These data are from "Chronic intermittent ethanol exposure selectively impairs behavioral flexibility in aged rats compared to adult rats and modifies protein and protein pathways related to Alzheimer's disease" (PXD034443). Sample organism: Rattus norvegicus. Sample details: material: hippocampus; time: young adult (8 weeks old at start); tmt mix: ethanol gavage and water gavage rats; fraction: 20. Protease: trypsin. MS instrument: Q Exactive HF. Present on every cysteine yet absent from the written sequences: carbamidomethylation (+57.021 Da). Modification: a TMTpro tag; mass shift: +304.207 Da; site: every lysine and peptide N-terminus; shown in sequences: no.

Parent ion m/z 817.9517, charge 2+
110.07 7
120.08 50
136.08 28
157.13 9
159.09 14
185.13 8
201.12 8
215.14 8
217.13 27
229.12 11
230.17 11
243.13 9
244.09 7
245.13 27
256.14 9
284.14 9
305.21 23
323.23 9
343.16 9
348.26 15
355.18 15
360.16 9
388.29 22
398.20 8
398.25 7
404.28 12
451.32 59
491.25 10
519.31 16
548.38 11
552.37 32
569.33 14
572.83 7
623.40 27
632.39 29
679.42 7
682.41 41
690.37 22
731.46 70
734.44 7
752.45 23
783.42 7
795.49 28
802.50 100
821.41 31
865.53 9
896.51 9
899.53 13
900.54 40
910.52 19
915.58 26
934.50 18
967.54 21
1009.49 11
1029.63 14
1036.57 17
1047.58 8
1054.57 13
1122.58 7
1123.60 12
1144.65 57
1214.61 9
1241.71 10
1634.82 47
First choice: VDIVAINDPFID
Est. probability: 0.99
Modifications: only the fixed ones
Molecular formula: C69[13C]7H120N14[15N]2O23
Monoisotopic mass: 1633.8888 Da
Matched intensity: 36%
Precursor neutral mass: 1633.889 Da
Specificity: one end was not made by the enzyme
Residues the ladder does not order: F10-D12
Explained peaks:
ion	m/z
b5	802.50
b4	731.46
b8	1144.65
imm. F	120.08
b3	632.39
b6	915.58
intact tag	305.21
b2	519.31
b7	1029.63
b1	404.28
y2-H2O	229.12
b9	1241.71
y4	491.25
int. IND	343.16
y11-NH3	1214.61
int. DPF	360.16